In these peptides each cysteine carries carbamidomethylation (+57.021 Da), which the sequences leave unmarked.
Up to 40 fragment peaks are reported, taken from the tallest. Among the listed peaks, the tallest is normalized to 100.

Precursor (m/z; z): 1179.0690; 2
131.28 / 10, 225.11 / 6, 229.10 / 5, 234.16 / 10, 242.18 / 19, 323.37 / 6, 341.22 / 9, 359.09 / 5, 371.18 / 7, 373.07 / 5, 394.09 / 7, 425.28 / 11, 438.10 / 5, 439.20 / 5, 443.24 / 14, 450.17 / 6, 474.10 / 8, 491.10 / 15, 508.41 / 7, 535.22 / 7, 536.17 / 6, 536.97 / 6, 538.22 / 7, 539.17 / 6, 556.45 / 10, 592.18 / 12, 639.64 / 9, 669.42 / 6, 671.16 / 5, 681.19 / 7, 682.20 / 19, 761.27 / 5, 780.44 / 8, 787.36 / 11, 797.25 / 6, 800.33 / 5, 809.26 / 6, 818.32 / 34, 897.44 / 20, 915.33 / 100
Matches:
- LQVGNGDLIQMEGSPPETQESK: highly likely
Elemental formula: C98H161N27O38S
Mass error: +0.8 ppm
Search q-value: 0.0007
Observed mass: 2356.123 Da
Residues whose order the peaks leave open: L1-Q2, G4-L8, I9-S14, P16-E17, Q19-E20, S21-K22
Peak assignments:
915.33	y8
818.32	y7
897.44	y8-18
242.18	b2
491.10	y4
592.18	y5
234.16	y2
341.22	b3
780.44	b8-17
474.10	y4-17
797.25	b8
225.11	b2-17
800.33	y7-18

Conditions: The protease used was trypsin. MS/MS acquired on Orbitrap Fusion Lumos. The fragment scans are low resolution (about ±0.5 m/z).